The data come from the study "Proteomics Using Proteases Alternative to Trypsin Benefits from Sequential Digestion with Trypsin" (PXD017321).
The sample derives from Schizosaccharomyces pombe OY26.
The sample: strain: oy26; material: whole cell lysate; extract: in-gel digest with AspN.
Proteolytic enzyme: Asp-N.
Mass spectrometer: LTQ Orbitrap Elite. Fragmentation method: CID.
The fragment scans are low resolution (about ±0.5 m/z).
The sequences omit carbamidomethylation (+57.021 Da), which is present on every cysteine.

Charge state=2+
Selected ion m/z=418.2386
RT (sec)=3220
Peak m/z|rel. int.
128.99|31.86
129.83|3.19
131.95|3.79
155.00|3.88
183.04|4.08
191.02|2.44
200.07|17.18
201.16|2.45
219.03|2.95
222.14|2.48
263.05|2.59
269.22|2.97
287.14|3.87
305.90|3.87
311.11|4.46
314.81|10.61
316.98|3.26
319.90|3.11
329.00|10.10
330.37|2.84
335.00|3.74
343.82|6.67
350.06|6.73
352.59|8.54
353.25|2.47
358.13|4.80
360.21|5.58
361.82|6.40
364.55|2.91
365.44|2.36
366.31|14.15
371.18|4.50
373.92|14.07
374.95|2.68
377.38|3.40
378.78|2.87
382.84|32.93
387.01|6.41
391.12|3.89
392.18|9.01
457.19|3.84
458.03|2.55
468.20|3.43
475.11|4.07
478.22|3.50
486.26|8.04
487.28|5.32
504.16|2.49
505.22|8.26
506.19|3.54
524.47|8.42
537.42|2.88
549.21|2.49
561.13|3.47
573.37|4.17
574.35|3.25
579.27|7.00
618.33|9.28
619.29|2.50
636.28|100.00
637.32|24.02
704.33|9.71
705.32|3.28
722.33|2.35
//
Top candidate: AKGTKSML
ID confidence: 0.99
PTMs: none
Formula: C35H66N10O11S
Precursor error: -0.8 ppm
Explained intensity: 51%
Bonds covered: 7 of 7
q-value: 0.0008
Protein: Phosphoglycerate kinase (pgk1, O60101)
Peptide ends: one end was not made by the enzyme
Order not fixed by the main ion series: none
Fragment ions: 131.95 = y_1 | 183.04 = b_2-NH3 | 200.07 = b_2 | 263.05 = y_2 | 350.06 = y_3 | 352.59 = b_7^2 | 358.13 = b_4 | 382.84 = y_7^2 | 468.20 = b_5-H2O | 478.22 = y_4 | 486.26 = b_5 | 573.37 = b_6 | 579.27 = y_5 | 618.33 = y_6-H2O | 636.28 = y_6 | 637.32 = y_6 13C | 704.33 = b_7 | 705.32 = b_7 13C